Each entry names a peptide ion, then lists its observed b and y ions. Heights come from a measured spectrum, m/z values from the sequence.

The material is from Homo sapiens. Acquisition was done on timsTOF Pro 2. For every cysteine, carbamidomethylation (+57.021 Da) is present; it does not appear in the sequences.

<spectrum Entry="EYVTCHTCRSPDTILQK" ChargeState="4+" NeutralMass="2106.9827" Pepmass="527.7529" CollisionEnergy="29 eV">
<mass>901.50 858.91 808.39 728.37 659.84 602.39 529.30 446.19 407.74 388.26 293.11 275.17</mass>
<intensity>0.300 0.136 0.743 0.693 0.929 0.514 0.443 0.686 1.000 0.514 0.564 0.407</intensity>
<ann>"y(8)" "y(14)++" "y(13)++" "y(12)++" "y(11)++" "y(5)" "y(9)++" "b(7)++" "y(7)++" "y(3)" "b(2)" "y(2)"</ann>
</spectrum>

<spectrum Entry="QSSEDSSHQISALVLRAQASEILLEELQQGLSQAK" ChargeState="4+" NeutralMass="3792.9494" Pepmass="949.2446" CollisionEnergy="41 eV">
<mass>1532.28 1468.25 1456.80 1411.71 1370.62 1347.19 1343.72 1282.67 1230.63 1226.13 1169.59 1113.04 1101.59 1099.47 1048.52 1028.55 972.55 969.49 869.94 859.46 731.40 685.81 672.36 634.23 615.82 603.35 551.30 546.32 493.69 433.24 432.17 346.21</mass>
<intensity>0.463 0.317 0.216 0.088 0.172 0.388 0.053 0.551 0.216 0.269 0.471 0.375 0.353 0.489 0.714 0.383 0.410 0.322 0.317 1.000 0.797 0.573 0.330 0.410 0.480 0.824 0.383 0.330 0.740 0.427 0.339 0.344</intensity>
<ann>"b(28)++" "b(27)++" "y(13)" "b(26)++" "b(13)" "b(25)++" "y(12)" "b(24)++" "y(11)" "b(23)++" "b(22)++" "b(21)++" "y(10)" "b(10)" "b(20)++" "y(19)++" "y(9)" "b(18)++" "b(16)++" "y(8)" "y(7)" "b(13)++" "y(12)++" "b(6)" "y(11)++" "y(6)" "y(10)++" "y(5)" "b(9)++" "y(4)" "b(4)" "y(3)"</ann>
</spectrum>

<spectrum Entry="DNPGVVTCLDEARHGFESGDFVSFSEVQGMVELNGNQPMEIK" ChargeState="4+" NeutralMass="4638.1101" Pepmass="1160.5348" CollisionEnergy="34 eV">
<mass>1272.63 1030.50 916.46 859.43 844.41 745.39 617.33 572.29 520.28 389.24 384.15</mass>
<intensity>0.370 0.449 0.572 0.681 0.753 0.355 0.688 1.000 0.710 0.674 0.457</intensity>
<ann>"y(11)" "y(9)" "y(8)" "y(7)" "y(15)++" "y(6)" "y(5)" "y(10)++" "y(4)" "y(3)" "b(4)"</ann>
</spectrum>

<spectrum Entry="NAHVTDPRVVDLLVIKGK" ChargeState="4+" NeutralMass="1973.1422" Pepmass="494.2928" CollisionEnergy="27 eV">
<mass>1317.69 885.58 776.97 715.89 668.94 659.35 657.47 638.29 602.81 544.38 523.26 495.76 445.31 422.21 332.23 329.24 323.15 272.69 223.16</mass>
<intensity>0.157 0.186 0.328 0.349 0.384 0.546 0.320 1.000 0.323 0.910 0.209 0.288 0.677 0.233 0.390 0.195 0.692 0.110 0.416</intensity>
<ann>"b(12)" "y(8)" "y(14)++" "b(13)++" "y(12)++" "b(12)++" "y(6)" "b(6)" "b(11)++" "y(5)" "b(5)" "b(9)++" "y(4)" "b(4)" "y(3)" "y(6)++" "b(3)" "y(5)++" "y(4)++"</ann>
</spectrum>

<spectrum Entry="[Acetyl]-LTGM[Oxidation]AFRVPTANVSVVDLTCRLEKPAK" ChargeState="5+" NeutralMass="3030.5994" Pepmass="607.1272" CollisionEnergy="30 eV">
<mass>1317.66 1102.60 857.98 808.45 764.93 715.40 685.42 665.86 608.35 602.31 572.34 566.79 551.81 501.28 443.30 315.20</mass>
<intensity>0.252 0.113 0.334 0.234 0.414 0.764 0.157 1.000 0.501 0.326 0.216 0.339 0.620 0.298 0.165 0.288</intensity>
<ann>"b(12)" "y(9)" "y(15)++" "y(14)++" "y(13)++" "y(12)++" "y(6)" "y(11)++" "y(10)++" "b(11)++" "y(5)" "b(10)++" "y(9)++" "y(8)++" "y(4)" "y(3)"</ann>
</spectrum>

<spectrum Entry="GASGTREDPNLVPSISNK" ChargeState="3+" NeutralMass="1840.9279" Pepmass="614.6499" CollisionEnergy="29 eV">
<mass>1197.59 1098.52 985.43 971.55 871.39 857.51 857.44 813.93 774.34 744.43 734.89 659.31 645.36 599.30 549.76 548.30 534.81 530.27 493.22 461.27 372.72 348.19 323.18</mass>
<intensity>0.247 0.161 0.339 0.196 0.114 0.151 0.097 0.098 0.294 0.095 0.018 0.062 1.000 0.201 0.524 0.188 0.181 0.199 0.355 0.175 0.156 0.139 0.192</intensity>
<ann>"b(12)" "b(11)" "b(10)" "y(9)" "b(9)" "y(8)" "y(16)++" "y(15)++" "b(8)" "y(7)" "y(13)++" "b(7)" "y(6)" "b(12)++" "b(11)++" "y(5)" "y(10)++" "b(6)" "b(10)++" "y(4)" "y(7)++" "y(3)" "y(6)++"</ann>
</spectrum>

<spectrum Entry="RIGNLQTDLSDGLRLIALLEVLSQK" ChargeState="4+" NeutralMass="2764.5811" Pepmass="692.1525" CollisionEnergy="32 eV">
<mass>1270.64 1226.77 1213.62 1202.70 1146.16 1113.69 1106.63 1096.62 1042.60 1032.10 1011.56 1000.60 992.08 975.56 934.56 929.57 919.02 898.47 883.50 878.02 834.51 826.96 816.48 783.45 776.99 770.42 748.48 703.40 682.40 607.31 574.36 554.34 549.80 506.28 475.29 449.74 441.26 408.74 392.23 362.20 341.70 327.21 277.67 275.17 270.19</mass>
<intensity>0.154 0.144 0.095 0.164 0.218 0.133 0.218 0.441 0.700 0.543 0.190 0.226 0.261 0.685 0.387 0.326 0.426 0.897 0.254 0.574 0.487 0.572 0.413 0.154 0.369 0.410 0.136 1.000 0.215 0.321 0.280 0.641 0.444 0.220 0.413 0.251 0.562 0.297 0.290 0.600 0.190 0.120 0.390 0.164 0.426</intensity>
<ann>"b(12)" "y(11)" "b(11)" "b(22)++" "b(21)++" "y(10)" "y(20)++" "b(20)++" "y(19)++" "b(19)++" "b(9)" "y(9)" "y(18)++" "b(18)++" "y(17)++" "y(8)" "b(17)++" "b(8)" "b(16)++" "y(16)++" "y(15)++" "b(15)++" "y(7)" "b(7)" "y(14)++" "b(14)++" "y(13)++" "y(6)" "b(6)" "b(11)++" "y(5)" "b(5)" "b(10)++" "b(9)++" "y(4)" "b(8)++" "b(4)" "y(7)++" "b(7)++" "y(3)" "b(6)++" "b(3)" "b(5)++" "y(2)" "b(2)"</ann>
</spectrum>

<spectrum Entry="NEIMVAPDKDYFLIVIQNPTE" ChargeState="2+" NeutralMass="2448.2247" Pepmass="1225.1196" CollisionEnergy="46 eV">
<mass>1649.82 1276.59 1026.58 913.50 800.41 701.35 658.32 588.26 587.29 488.22 460.20 346.16 244.09</mass>
<intensity>0.440 0.253 0.157 0.711 0.850 0.410 0.343 1.000 0.632 0.428 0.958 0.868 0.753</intensity>
<ann>"b(14)" "b(11)" "y(9)" "y(8)" "y(7)" "y(6)" "b(6)" "y(5)" "b(5)" "b(4)" "y(4)" "y(3)" "b(2)"</ann>
</spectrum>

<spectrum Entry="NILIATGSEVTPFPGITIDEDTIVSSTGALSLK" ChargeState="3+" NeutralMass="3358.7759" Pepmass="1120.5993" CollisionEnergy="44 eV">
<mass>1535.78 1453.75 1420.75 1343.72 1291.71 1181.62 1131.10 1099.60 1075.64 1009.04 998.55 962.55 960.51 899.48 863.48 776.45 689.42 626.39 588.37 525.34 347.23 260.20</mass>
<intensity>0.701 0.959 0.605 0.097 0.621 0.548 0.774 0.822 0.468 0.758 0.782 0.428 0.314 0.782 0.670 0.928 0.492 0.637 1.000 0.846 0.758 0.887</intensity>
<ann>"y(15)" "y(29)++" "y(14)" "b(13)" "y(13)" "y(23)++" "y(22)++" "b(11)" "y(11)" "y(20)++" "b(10)" "y(10)" "y(19)++" "b(9)" "y(9)" "y(8)" "y(7)" "b(6)" "y(6)" "b(5)" "y(3)" "y(2)"</ann>
</spectrum>

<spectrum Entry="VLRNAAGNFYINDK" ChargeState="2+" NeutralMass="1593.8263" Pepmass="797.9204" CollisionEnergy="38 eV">
<mass>1448.73 1219.66 1106.57 799.40 796.44 682.40 652.33 489.27 376.18</mass>
<intensity>0.788 0.651 0.508 0.780 0.682 0.341 0.901 0.492 1.000</intensity>
<ann>"b(13)" "b(11)" "b(10)" "y(6)" "b(8)" "b(7)" "y(5)" "y(4)" "y(3)"</ann>
</spectrum>

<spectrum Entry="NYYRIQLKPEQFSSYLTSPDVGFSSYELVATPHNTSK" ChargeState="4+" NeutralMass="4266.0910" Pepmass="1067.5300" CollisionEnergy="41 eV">
<mass>1658.80 1481.71 1367.68 1265.63 1196.63 1175.58 1119.04 1110.06 1079.60 1068.52 1067.58 1025.00 1016.02 954.50 951.50 855.43 784.39 683.35 449.24</mass>
<intensity>0.607 0.557 0.507 0.486 0.071 0.379 0.514 0.571 0.257 0.793 0.450 1.000 0.936 0.379 0.486 0.386 0.586 0.100 0.779</intensity>
<ann>"y(30)++" "y(27)++" "b(23)++" "b(21)++" "y(11)" "y(22)++" "y(21)++" "b(18)++" "b(8)" "y(20)++" "y(10)" "y(19)++" "b(16)++" "y(9)" "b(7)" "y(8)" "y(7)" "y(6)" "y(4)"</ann>
</spectrum>

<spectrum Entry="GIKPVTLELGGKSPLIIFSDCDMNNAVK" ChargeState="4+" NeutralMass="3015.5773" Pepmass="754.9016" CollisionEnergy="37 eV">
<mass>1413.61 1350.69 1300.53 1293.67 1280.76 1193.73 1171.13 1153.46 1066.43 1008.61 976.08 951.59 951.40 932.57 859.03 838.50 802.49 791.37 745.95 709.46 707.31 676.34 650.77 640.88 596.38 577.23 545.30 533.72 495.33 476.20 431.26 317.22 299.21</mass>
<intensity>0.120 0.152 0.195 0.174 0.187 0.029 0.193 0.569 0.433 0.158 0.318 0.144 0.479 0.195 0.305 0.275 1.000 0.398 0.222 0.254 0.142 0.208 0.027 0.305 0.203 0.177 0.390 0.326 0.123 0.281 0.227 0.249 0.233</intensity>
<ann>"y(12)" "b(25)++" "y(11)" "b(24)++" "b(13)" "b(12)" "b(22)++" "y(10)" "y(9)" "b(10)" "b(19)++" "b(9)" "y(8)" "b(18)++" "b(17)++" "b(8)" "b(16)++" "y(7)" "b(15)++" "b(7)" "y(12)++" "y(6)" "y(11)++" "b(13)++" "b(6)" "y(10)++" "y(5)" "y(9)++" "b(5)" "y(8)++" "y(4)" "y(3)" "b(3)"</ann>
</spectrum>